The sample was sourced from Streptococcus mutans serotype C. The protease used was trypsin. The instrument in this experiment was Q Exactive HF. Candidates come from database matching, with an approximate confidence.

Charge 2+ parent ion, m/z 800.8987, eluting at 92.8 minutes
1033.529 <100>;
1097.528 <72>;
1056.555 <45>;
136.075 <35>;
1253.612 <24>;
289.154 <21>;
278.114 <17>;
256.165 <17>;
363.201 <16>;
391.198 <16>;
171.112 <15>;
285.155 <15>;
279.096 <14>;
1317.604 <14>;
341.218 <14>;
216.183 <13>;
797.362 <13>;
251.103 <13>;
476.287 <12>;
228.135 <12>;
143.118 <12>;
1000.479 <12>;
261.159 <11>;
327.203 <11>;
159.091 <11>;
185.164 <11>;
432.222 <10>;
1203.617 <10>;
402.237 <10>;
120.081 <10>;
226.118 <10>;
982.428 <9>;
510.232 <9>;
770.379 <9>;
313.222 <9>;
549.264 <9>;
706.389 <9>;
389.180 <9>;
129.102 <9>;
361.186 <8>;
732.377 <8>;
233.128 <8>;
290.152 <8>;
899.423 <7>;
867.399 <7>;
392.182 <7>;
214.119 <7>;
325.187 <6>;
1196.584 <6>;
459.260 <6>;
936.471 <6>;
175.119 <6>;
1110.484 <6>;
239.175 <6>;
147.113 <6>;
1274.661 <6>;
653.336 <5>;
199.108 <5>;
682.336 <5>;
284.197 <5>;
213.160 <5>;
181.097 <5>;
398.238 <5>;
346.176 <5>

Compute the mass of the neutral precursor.
Computed: 1599.783 Da. Method: (m/z − 1.00728) × 2.

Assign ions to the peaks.
175.119 (y1) | 510.232 (y4) | 770.379 (y6) | 899.423 (y7) | 1000.479 (y8) | 1097.528 (y9) | 549.264 (y9++) | 1317.604 (y11) | 171.112 (b2) | 284.197 (b3) | 341.218 (b4) | 706.389 (y6-CH4SO) | 936.471 (y8-CH4SO) | 1033.529 (y9-CH4SO) | 1253.612 (y11-CH4SO) | 143.118 (a2) | 313.222 (a4) | 120.081 (Imm-F) | 136.075 (Imm-Y)

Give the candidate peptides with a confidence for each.
GLIGYPTEFLSM[+15.9949]TR (strong)
Further peaks fit a co-eluting peptide: AAIAAFPGAVLEDDIK, 2+, precursor 800.93. Ions: 147.113 (y1) | 256.165 (b3) | 327.203 (b4) | 398.238 (b5) | 732.377 (y6) | 1056.555 (y10) | 1203.617 (y11) | 1274.661 (y12)